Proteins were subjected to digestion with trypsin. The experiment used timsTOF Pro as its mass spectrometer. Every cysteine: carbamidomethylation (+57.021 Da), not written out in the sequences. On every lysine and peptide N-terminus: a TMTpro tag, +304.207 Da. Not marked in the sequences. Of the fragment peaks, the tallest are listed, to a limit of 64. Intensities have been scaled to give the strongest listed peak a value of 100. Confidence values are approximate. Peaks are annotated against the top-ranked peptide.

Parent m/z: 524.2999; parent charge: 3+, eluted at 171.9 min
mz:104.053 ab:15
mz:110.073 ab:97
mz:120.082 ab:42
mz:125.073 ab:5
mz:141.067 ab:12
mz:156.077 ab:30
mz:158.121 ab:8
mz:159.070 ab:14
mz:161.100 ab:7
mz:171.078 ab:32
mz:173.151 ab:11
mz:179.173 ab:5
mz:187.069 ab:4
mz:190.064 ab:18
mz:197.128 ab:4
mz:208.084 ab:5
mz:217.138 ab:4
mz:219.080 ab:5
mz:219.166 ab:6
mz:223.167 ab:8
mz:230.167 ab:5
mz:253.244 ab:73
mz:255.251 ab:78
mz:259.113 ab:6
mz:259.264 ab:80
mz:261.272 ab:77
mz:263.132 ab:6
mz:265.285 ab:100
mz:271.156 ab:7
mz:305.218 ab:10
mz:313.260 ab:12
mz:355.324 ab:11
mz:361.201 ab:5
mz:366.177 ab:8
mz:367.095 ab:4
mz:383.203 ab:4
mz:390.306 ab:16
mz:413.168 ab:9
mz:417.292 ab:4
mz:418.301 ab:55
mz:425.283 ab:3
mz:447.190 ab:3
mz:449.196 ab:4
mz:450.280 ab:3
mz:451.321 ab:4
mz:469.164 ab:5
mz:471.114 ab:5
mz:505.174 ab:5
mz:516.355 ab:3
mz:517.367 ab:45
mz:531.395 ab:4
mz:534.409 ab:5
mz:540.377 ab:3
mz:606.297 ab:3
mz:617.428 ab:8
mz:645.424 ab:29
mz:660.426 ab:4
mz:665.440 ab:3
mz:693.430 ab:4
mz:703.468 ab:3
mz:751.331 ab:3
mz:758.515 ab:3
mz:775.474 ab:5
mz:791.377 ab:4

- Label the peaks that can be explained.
  156.077	y1
383.203	y3
418.301	b1
517.367	b2
645.424	b3
758.515	b4
366.177	y3-NH3
390.306	a1
617.428	a3
104.053	M immonium
110.073	H immonium

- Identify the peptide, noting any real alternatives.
    LVQLADMLLNH (0.90)

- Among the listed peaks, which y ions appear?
  y1 and y3.